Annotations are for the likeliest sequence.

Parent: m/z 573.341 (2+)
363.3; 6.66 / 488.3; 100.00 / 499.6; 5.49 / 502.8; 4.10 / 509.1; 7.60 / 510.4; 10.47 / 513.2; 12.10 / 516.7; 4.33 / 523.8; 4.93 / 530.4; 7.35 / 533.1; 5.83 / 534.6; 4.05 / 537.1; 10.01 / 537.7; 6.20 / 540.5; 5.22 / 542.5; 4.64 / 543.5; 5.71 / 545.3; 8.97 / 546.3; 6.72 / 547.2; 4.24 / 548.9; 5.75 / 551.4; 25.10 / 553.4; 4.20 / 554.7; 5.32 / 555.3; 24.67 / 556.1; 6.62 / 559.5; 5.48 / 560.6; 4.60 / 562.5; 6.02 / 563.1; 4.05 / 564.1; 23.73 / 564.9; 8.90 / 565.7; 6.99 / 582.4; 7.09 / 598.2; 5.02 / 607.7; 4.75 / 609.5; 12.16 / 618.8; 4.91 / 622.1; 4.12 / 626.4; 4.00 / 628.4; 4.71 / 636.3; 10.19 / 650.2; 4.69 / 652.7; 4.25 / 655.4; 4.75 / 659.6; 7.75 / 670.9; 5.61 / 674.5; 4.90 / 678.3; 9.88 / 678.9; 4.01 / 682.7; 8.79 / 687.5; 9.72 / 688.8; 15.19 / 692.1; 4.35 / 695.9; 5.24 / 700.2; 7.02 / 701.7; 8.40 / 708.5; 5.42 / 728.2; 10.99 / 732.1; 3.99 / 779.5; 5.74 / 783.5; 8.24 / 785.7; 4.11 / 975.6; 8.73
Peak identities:
- y3+, 363.3
- y4+, 510.4
- y5+, 609.5
- y6+, 708.5
- y7+, 779.5
- y9+, 975.6
- y9++, 488.3
- b7+, 636.3
- b8+, 783.5
Best match: VAPVAVVFSTR (prob. 99%)
Modified residues: none; Chemical formula: C53H88N14O14; Matched intensity: 30%; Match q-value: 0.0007; Protein: Periplasmic sugar-binding protein (rbsB, Q4AAA3); Residues: 39-49; Organism: Mesomycoplasma hyopneumoniae

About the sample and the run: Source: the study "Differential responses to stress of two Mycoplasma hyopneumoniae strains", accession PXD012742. Organisms in this study: Mesomycoplasma hyopneumoniae J and Mesomycoplasma hyopneumoniae 7448. Recorded for this sample: strain: 7448; treatment: control (no stress). The digest was prepared with trypsin. Spectra were acquired by CID fragmentation; the instrument was LTQ Orbitrap Elite. MS2 resolution: low (0.5 m/z tolerance).